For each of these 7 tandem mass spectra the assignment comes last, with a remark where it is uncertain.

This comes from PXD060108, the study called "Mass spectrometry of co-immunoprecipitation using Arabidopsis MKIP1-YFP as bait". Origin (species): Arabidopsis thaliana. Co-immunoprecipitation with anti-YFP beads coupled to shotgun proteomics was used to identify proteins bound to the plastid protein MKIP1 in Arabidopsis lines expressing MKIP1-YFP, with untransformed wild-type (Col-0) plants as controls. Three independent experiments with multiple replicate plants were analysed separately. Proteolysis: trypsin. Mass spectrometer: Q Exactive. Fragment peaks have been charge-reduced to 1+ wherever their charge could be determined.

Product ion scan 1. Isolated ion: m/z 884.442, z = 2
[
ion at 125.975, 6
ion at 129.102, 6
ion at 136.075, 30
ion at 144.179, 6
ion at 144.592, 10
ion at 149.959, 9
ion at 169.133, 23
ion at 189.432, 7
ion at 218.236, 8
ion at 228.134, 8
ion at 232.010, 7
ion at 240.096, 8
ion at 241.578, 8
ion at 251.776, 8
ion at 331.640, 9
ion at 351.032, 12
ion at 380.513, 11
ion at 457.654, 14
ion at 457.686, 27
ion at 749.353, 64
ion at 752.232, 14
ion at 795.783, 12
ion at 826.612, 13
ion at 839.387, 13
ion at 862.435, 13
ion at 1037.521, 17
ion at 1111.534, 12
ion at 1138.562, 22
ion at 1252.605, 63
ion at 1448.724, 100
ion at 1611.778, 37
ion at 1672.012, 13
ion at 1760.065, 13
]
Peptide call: VGYPVNTDALDALYEK
Confidence in the match: 0.90
Alternatives: -
Cleavages seen: 5 of 15
Measured neutral mass: 1766.869 Da
Fragment assignments: 1448.724 y13; 1252.605 y11; 1611.778 y14; 136.075 immonium Y; 1138.562 y10; 1037.521 y9; 129.102 a2

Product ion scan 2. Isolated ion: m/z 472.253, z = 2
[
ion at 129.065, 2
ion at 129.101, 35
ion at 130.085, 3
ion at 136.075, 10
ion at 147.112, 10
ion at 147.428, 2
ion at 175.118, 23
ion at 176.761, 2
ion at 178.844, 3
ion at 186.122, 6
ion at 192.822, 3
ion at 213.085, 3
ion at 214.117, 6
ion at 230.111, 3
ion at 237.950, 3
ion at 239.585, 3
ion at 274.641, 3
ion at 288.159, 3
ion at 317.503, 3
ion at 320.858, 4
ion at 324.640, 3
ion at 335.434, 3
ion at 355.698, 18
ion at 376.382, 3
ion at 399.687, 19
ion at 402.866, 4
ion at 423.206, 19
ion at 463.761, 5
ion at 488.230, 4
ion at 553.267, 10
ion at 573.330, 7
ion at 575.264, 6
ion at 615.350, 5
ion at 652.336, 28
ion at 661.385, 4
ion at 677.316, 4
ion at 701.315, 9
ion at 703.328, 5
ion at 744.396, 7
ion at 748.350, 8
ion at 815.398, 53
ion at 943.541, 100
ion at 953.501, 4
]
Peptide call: KYVNTYR
Confidence in the match: 0.70
Alternatives: -
Measured neutral mass: 942.491 Da
Fragment assignments: 815.398 y6; 652.336 y5; 175.118 y1; 399.687 y6-NH3^2+; 136.075 immonium Y; 553.267 y4

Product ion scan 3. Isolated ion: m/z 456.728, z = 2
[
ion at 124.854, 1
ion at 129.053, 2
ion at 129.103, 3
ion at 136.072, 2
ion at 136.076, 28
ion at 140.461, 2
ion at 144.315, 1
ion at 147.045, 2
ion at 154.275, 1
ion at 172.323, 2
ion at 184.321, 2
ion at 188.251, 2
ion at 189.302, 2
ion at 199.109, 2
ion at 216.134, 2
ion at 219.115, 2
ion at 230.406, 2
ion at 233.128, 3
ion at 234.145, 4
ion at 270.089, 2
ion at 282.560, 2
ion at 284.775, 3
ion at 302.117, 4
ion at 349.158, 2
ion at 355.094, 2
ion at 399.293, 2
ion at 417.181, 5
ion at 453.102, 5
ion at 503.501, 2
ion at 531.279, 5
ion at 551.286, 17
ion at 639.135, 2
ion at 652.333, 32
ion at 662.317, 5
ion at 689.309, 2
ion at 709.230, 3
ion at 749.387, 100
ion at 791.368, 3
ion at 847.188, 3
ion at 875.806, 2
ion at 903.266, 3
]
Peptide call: none found
Measured neutral mass: 911.441 Da

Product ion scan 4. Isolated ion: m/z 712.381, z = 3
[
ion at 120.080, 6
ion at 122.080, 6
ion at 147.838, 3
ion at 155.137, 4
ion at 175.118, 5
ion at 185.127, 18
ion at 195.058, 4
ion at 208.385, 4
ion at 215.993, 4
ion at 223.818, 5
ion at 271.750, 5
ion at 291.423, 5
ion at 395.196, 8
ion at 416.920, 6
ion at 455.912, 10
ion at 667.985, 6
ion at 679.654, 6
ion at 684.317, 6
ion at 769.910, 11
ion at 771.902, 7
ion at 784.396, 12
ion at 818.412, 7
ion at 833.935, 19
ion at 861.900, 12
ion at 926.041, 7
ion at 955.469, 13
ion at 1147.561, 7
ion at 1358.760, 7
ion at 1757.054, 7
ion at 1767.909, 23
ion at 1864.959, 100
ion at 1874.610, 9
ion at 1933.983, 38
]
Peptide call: LASPTGALQDILHMNDVLAR
Confidence in the match: 0.60
Alternatives: -
Measured neutral mass: 2134.121 Da
Fragment assignments: 1933.983 y18-NH3; 185.127 b2; 955.469 y8; 818.412 y7; 175.118 y1

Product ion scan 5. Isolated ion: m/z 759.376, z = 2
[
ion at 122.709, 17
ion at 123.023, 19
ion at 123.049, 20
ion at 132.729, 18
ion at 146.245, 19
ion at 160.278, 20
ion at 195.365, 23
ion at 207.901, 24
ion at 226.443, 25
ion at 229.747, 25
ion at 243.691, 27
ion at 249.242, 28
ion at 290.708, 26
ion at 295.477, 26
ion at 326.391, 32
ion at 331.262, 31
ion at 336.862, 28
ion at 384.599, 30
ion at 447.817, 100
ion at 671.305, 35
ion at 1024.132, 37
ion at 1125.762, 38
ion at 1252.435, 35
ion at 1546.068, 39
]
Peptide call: no peptide assigned
Measured neutral mass: 1516.737 Da

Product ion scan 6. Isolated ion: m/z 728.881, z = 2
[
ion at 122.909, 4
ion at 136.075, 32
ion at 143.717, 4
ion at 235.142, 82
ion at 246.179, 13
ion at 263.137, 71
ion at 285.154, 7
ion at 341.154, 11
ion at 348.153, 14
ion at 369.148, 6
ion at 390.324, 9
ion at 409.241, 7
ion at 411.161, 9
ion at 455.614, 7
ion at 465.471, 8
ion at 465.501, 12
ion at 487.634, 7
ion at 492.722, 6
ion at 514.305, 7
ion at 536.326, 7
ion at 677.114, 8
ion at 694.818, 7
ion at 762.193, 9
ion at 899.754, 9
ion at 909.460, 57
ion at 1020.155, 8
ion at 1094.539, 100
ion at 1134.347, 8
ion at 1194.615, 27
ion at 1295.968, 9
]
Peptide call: none found
Measured neutral mass: 1455.747 Da

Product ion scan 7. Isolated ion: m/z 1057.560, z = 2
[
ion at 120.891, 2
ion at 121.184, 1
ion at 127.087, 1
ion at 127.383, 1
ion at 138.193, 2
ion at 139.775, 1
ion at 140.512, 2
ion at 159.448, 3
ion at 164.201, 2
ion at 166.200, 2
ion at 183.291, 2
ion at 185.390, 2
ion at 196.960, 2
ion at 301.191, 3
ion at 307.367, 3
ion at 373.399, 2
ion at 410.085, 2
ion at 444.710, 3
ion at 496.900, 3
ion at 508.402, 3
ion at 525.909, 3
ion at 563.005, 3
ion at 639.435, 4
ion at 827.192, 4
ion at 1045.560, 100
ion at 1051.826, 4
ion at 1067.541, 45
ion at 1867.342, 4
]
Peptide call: unknown
Measured neutral mass: 2113.105 Da